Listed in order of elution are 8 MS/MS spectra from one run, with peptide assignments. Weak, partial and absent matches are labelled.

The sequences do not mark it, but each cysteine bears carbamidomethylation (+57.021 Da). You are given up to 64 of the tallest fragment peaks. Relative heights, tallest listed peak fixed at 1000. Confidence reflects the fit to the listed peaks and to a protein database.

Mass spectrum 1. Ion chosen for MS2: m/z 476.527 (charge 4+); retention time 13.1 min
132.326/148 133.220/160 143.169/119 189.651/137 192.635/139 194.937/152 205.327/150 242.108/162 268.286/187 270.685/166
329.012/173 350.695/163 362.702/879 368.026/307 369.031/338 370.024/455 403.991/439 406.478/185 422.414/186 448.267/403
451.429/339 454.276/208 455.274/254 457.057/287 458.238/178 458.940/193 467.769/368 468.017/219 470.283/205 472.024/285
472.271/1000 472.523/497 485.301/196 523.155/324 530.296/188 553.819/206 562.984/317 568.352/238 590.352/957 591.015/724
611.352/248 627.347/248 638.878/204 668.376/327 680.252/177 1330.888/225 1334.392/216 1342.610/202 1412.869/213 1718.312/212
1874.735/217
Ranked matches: {"VRQAINSGKPKPPPATKN": 0.90}
PTMs: none; Elemental formula: C83H143N27O24; Share of listed intensity explained: 41%; Termini: one end was not made by the enzyme
Peaks accounted for:
132.326/148 [unassigned] 133.220/160 [unassigned] 143.169/119 [unassigned] 189.651/137 [unassigned] 192.635/139 [unassigned] 194.937/152 [unassigned] 205.327/150 [unassigned] 242.108/162 [unassigned] 268.286/187 [unassigned] 270.685/166 [unassigned]
329.012/173 [unassigned] 350.695/163 [unassigned] 362.702/879 [y(7)(2+)] 368.026/307 [unassigned] 369.031/338 [unassigned] 370.024/455 [unassigned] 403.991/439 [unassigned] 406.478/185 [unassigned] 422.414/186 [unassigned] 448.267/403 [unassigned]
451.429/339 [unassigned] 454.276/208 [unassigned] 455.274/254 [b(4)] 457.057/287 [unassigned] 458.238/178 [unassigned] 458.940/193 [unassigned] 467.769/368 [unassigned] 468.017/219 [unassigned] 470.283/205 [unassigned] 472.024/285 [prec-H2O(4+)]
472.271/1000 [prec-NH3(4+)] 472.523/497 [prec-NH3(4+) isotope] 485.301/196 [unassigned] 523.155/324 [unassigned] 530.296/188 [y(5)] 553.819/206 [unassigned] 562.984/317 [unassigned] 568.352/238 [b(5)] 590.352/957 [b(11)(2+)] 591.015/724 [b(17)(3+)]
611.352/248 [y(12)(2+)] 627.347/248 [y(6)] 638.878/204 [b(12)(2+)] 668.376/327 [y(13)(2+)] 680.252/177 [unassigned] 1330.888/225 [unassigned] 1334.392/216 [unassigned] 1342.610/202 [unassigned] 1412.869/213 [unassigned] 1718.312/212 [unassigned]
1874.735/217 [unassigned]

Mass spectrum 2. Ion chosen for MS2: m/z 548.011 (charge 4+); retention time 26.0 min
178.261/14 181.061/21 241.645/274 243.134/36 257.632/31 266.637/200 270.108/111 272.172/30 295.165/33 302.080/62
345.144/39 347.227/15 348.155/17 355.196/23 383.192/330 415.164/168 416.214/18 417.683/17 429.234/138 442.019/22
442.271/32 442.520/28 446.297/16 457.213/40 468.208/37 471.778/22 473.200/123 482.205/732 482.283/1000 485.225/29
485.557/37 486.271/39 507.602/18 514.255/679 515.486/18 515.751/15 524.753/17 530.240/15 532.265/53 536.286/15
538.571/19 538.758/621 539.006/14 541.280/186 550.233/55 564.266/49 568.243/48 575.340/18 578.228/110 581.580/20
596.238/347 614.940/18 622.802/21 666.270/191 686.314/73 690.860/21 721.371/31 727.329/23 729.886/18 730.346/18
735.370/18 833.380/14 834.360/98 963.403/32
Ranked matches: {"KSM[+15.9949]LHIHTACEECEVSKL at M+1": 0.75, "none of these": 0.25}
Peaks accounted for:
178.261/14 [unassigned] 181.061/21 [unassigned] 241.645/274 [unassigned] 243.134/36 [unassigned] 257.632/31 [unassigned] 266.637/200 [unassigned] 270.108/111 [unassigned] 272.172/30 [unassigned] 295.165/33 [unassigned] 302.080/62 [unassigned]
345.144/39 [unassigned] 347.227/15 [y(3)] 348.155/17 [unassigned] 355.196/23 [unassigned] 383.192/330 [unassigned] 415.164/168 [unassigned] 416.214/18 [unassigned] 417.683/17 [unassigned] 429.234/138 [unassigned] 442.019/22 [unassigned]
442.271/32 [unassigned] 442.520/28 [unassigned] 446.297/16 [y(4)] 457.213/40 [unassigned] 468.208/37 [unassigned] 471.778/22 [unassigned] 473.200/123 [unassigned] 482.205/732 [unassigned] 482.283/1000 [unassigned] 485.225/29 [b(12)(3+)]
485.557/37 [b(12)(3+) isotope] 486.271/39 [unassigned] 507.602/18 [unassigned] 514.255/679 [unassigned] 515.486/18 [unassigned] 515.751/15 [unassigned] 524.753/17 [unassigned] 530.240/15 [unassigned] 532.265/53 [unassigned] 536.286/15 [unassigned]
538.571/19 [b(13)(3+)] 538.758/621 [unassigned] 539.006/14 [unassigned] 541.280/186 [unassigned] 550.233/55 [unassigned] 564.266/49 [unassigned] 568.243/48 [y(9)-H2O(2+)] 575.340/18 [y(5)] 578.228/110 [unassigned] 581.580/20 [b(14)(3+)]
596.238/347 [unassigned] 614.940/18 [unassigned] 622.802/21 [unassigned] 666.270/191 [unassigned] 686.314/73 [b(17)(3+)] 690.860/21 [unassigned] 721.371/31 [unassigned] 727.329/23 [b(12)(2+)] 729.886/18 [unassigned] 730.346/18 [unassigned]
735.370/18 [y(6)] 833.380/14 [unassigned] 834.360/98 [unassigned] 963.403/32 [unassigned]

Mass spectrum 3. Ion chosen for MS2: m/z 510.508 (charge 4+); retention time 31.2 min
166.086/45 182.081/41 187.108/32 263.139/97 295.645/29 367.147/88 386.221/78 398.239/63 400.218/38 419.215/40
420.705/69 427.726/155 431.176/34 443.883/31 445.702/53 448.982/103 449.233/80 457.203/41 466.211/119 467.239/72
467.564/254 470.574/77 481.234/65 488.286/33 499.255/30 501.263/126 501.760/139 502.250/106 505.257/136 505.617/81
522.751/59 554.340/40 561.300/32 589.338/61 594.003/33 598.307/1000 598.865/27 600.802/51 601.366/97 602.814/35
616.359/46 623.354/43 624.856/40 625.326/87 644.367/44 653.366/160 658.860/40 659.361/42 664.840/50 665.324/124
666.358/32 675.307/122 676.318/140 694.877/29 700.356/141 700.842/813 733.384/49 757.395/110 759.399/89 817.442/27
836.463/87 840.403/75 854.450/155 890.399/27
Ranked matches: {"RCQQCGASRTVQAIKAGF at M+1": 0.90}
PTMs: only the fixed ones; Elemental formula: C83H140N30O26S2; Share of listed intensity explained: 8%
Peaks accounted for:
166.086/45 [y(1)] 182.081/41 [unassigned] 187.108/32 [unassigned] 263.139/97 [unassigned] 295.645/29 [unassigned] 367.147/88 [b(5)(2+)] 386.221/78 [unassigned] 398.239/63 [unassigned] 400.218/38 [unassigned] 419.215/40 [unassigned]
420.705/69 [unassigned] 427.726/155 [unassigned] 431.176/34 [b(7)(2+)] 443.883/31 [unassigned] 445.702/53 [unassigned] 448.982/103 [unassigned] 449.233/80 [unassigned] 457.203/41 [unassigned] 466.211/119 [unassigned] 467.239/72 [unassigned]
467.564/254 [unassigned] 470.574/77 [unassigned] 481.234/65 [unassigned] 488.286/33 [unassigned] 499.255/30 [unassigned] 501.263/126 [unassigned] 501.760/139 [unassigned] 502.250/106 [unassigned] 505.257/136 [unassigned] 505.617/81 [unassigned]
522.751/59 [unassigned] 554.340/40 [unassigned] 561.300/32 [unassigned] 589.338/61 [y(11)(2+)] 594.003/33 [unassigned] 598.307/1000 [unassigned] 598.865/27 [unassigned] 600.802/51 [unassigned] 601.366/97 [unassigned] 602.814/35 [unassigned]
616.359/46 [unassigned] 623.354/43 [unassigned] 624.856/40 [y(12)(2+)] 625.326/87 [unassigned] 644.367/44 [y(13)-H2O(2+)] 653.366/160 [y(13)(2+)] 658.860/40 [unassigned] 659.361/42 [unassigned] 664.840/50 [unassigned] 665.324/124 [unassigned]
666.358/32 [unassigned] 675.307/122 [unassigned] 676.318/140 [unassigned] 694.877/29 [unassigned] 700.356/141 [unassigned] 700.842/813 [unassigned] 733.384/49 [y(14)(2+)] 757.395/110 [unassigned] 759.399/89 [unassigned] 817.442/27 [unassigned]
836.463/87 [unassigned] 840.403/75 [unassigned] 854.450/155 [unassigned] 890.399/27 [unassigned]

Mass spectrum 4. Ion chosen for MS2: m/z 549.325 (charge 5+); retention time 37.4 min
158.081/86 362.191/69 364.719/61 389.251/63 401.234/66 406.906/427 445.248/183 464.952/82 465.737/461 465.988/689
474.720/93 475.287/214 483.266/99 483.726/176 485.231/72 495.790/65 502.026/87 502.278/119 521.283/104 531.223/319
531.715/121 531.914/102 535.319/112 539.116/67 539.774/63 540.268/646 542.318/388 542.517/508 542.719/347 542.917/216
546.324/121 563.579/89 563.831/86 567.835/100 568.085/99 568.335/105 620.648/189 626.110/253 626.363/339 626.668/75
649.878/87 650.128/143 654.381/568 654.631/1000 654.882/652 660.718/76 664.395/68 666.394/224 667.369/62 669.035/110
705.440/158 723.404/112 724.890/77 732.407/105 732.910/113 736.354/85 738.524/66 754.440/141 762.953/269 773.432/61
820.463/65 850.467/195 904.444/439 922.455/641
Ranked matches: {"KLAIAIKKVSELDDDKTKTVASVAKA": 0.90}
PTMs: none; Elemental formula: C121H216N32O39; Share of listed intensity explained: 17%; Termini: one end was not made by the enzyme
Peaks accounted for:
158.081/86 [unassigned] 362.191/69 [unassigned] 364.719/61 [y(8)-H2O(2+)] 389.251/63 [unassigned] 401.234/66 [unassigned] 406.906/427 [y(12)(3+)] 445.248/183 [y(13)(3+)] 464.952/82 [unassigned] 465.737/461 [unassigned] 465.988/689 [unassigned]
474.720/93 [unassigned] 475.287/214 [y(5)] 483.266/99 [unassigned] 483.726/176 [unassigned] 485.231/72 [unassigned] 495.790/65 [unassigned] 502.026/87 [unassigned] 502.278/119 [unassigned] 521.283/104 [y(15)(3+)] 531.223/319 [unassigned]
531.715/121 [unassigned] 531.914/102 [unassigned] 535.319/112 [unassigned] 539.116/67 [unassigned] 539.774/63 [unassigned] 540.268/646 [unassigned] 542.318/388 [unassigned] 542.517/508 [unassigned] 542.719/347 [unassigned] 542.917/216 [unassigned]
546.324/121 [y(6)] 563.579/89 [unassigned] 563.831/86 [unassigned] 567.835/100 [unassigned] 568.085/99 [unassigned] 568.335/105 [unassigned] 620.648/189 [unassigned] 626.110/253 [unassigned] 626.363/339 [unassigned] 626.668/75 [unassigned]
649.878/87 [unassigned] 650.128/143 [unassigned] 654.381/568 [unassigned] 654.631/1000 [unassigned] 654.882/652 [unassigned] 660.718/76 [unassigned] 664.395/68 [unassigned] 666.394/224 [b(18)(3+)] 667.369/62 [y(13)(2+)] 669.035/110 [y(19)(3+)]
705.440/158 [b(13)(2+)] 723.404/112 [unassigned] 724.890/77 [y(14)(2+)] 732.407/105 [unassigned] 732.910/113 [unassigned] 736.354/85 [unassigned] 738.524/66 [b(7)] 754.440/141 [b(14)-NH3(2+)] 762.953/269 [b(14)(2+)] 773.432/61 [unassigned]
820.463/65 [b(15)(2+)] 850.467/195 [unassigned] 904.444/439 [unassigned] 922.455/641 [unassigned]

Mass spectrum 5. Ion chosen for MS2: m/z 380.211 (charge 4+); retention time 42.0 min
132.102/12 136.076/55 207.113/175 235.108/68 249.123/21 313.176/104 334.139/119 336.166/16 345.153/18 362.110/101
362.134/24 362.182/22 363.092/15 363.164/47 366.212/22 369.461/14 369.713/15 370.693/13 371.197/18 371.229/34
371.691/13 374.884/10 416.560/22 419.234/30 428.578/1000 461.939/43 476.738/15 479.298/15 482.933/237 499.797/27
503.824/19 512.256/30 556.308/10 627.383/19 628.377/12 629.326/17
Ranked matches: {"AYGDLPKIGGGRKW": 0.70, "none of these": 0.30}
Peaks accounted for:
132.102/12 [unassigned] 136.076/55 [imm. Y] 207.113/175 [a(2)] 235.108/68 [b(2)] 249.123/21 [unassigned] 313.176/104 [unassigned] 334.139/119 [unassigned] 336.166/16 [unassigned] 345.153/18 [unassigned] 362.110/101 [unassigned]
362.134/24 [unassigned] 362.182/22 [unassigned] 363.092/15 [unassigned] 363.164/47 [unassigned] 366.212/22 [unassigned] 369.461/14 [unassigned] 369.713/15 [unassigned] 370.693/13 [unassigned] 371.197/18 [unassigned] 371.229/34 [y(10)(3+)]
371.691/13 [unassigned] 374.884/10 [unassigned] 416.560/22 [unassigned] 419.234/30 [unassigned] 428.578/1000 [y(12)(3+)] 461.939/43 [unassigned] 476.738/15 [unassigned] 479.298/15 [unassigned] 482.933/237 [y(13)(3+)] 499.797/27 [y(9)(2+)]
503.824/19 [unassigned] 512.256/30 [unassigned] 556.308/10 [unassigned] 627.383/19 [unassigned] 628.377/12 [unassigned] 629.326/17 [unassigned]

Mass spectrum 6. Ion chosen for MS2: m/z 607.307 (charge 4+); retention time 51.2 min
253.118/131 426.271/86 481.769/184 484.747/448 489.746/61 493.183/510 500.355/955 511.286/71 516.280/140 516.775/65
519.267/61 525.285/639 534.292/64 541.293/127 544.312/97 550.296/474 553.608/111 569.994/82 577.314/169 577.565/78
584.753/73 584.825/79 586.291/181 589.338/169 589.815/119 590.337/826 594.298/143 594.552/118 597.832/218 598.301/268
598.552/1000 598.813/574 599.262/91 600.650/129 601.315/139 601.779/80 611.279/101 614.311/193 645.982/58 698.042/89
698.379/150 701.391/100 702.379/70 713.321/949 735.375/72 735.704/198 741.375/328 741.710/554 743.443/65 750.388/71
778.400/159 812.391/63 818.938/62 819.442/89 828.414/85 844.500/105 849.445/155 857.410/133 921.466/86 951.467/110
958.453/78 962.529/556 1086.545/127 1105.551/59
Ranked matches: unassigned

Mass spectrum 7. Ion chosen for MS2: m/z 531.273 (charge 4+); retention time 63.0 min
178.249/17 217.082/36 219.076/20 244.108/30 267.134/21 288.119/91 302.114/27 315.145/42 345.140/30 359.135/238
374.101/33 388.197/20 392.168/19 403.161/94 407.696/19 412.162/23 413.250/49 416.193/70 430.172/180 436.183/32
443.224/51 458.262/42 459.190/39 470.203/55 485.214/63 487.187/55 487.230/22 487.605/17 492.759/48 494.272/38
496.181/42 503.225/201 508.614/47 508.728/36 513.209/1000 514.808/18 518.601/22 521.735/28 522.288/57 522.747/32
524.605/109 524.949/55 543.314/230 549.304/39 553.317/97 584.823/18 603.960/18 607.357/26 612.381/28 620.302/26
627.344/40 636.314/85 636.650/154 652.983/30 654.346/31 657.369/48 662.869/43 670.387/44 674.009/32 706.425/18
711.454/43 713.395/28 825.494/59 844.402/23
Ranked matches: {"TLRPCDASDTRQRLVFW at M+1": 0.25, "none of these": 0.75}
Peaks accounted for:
178.249/17 [unassigned] 217.082/36 [unassigned] 219.076/20 [unassigned] 244.108/30 [unassigned] 267.134/21 [unassigned] 288.119/91 [unassigned] 302.114/27 [unassigned] 315.145/42 [unassigned] 345.140/30 [unassigned] 359.135/238 [unassigned]
374.101/33 [unassigned] 388.197/20 [unassigned] 392.168/19 [unassigned] 403.161/94 [unassigned] 407.696/19 [b(7)(2+)] 412.162/23 [unassigned] 413.250/49 [unassigned] 416.193/70 [unassigned] 430.172/180 [unassigned] 436.183/32 [unassigned]
443.224/51 [unassigned] 458.262/42 [unassigned] 459.190/39 [unassigned] 470.203/55 [unassigned] 485.214/63 [unassigned] 487.187/55 [unassigned] 487.230/22 [unassigned] 487.605/17 [unassigned] 492.759/48 [unassigned] 494.272/38 [unassigned]
496.181/42 [unassigned] 503.225/201 [unassigned] 508.614/47 [unassigned] 508.728/36 [b(9)(2+)] 513.209/1000 [unassigned] 514.808/18 [unassigned] 518.601/22 [unassigned] 521.735/28 [unassigned] 522.288/57 [unassigned] 522.747/32 [unassigned]
524.605/109 [unassigned] 524.949/55 [unassigned] 543.314/230 [unassigned] 549.304/39 [unassigned] 553.317/97 [y(8)(2+)] 584.823/18 [unassigned] 603.960/18 [unassigned] 607.357/26 [unassigned] 612.381/28 [unassigned] 620.302/26 [unassigned]
627.344/40 [unassigned] 636.314/85 [y(15)(3+)] 636.650/154 [y(15)(3+) isotope] 652.983/30 [unassigned] 654.346/31 [y(10)(2+)] 657.369/48 [unassigned] 662.869/43 [unassigned] 670.387/44 [unassigned] 674.009/32 [y(16)(3+)] 706.425/18 [unassigned]
711.454/43 [unassigned] 713.395/28 [unassigned] 825.494/59 [unassigned] 844.402/23 [unassigned]

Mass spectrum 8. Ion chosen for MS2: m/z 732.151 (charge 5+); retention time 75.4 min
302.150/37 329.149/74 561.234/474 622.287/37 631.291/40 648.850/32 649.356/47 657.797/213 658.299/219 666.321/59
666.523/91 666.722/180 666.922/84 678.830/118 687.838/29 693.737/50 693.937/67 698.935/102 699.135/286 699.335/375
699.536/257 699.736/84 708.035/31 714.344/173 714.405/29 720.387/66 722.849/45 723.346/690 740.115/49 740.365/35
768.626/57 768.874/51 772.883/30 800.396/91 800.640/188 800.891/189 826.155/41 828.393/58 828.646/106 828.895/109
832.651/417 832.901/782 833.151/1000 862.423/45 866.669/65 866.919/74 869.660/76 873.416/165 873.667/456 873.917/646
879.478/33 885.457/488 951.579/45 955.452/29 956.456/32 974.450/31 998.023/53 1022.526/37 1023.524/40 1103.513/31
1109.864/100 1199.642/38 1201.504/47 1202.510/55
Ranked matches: unassigned

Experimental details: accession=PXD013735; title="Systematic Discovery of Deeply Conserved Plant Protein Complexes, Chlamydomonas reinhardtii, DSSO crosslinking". Organism(s): Chlamydomonas reinhardtii. Experimental condition: run type: fraction series; strain: UTEX 90; material: whole-cell native extract; treatment: DSSO crosslinking (0.5 mM, 1 hour); extract: size exclusion chromatography fraction of native extract; fraction: SEC fraction 14. The protein sample was treated with chymotrypsin for digestion. Fragmentation by CID; spectra measured on Orbitrap Fusion Lumos.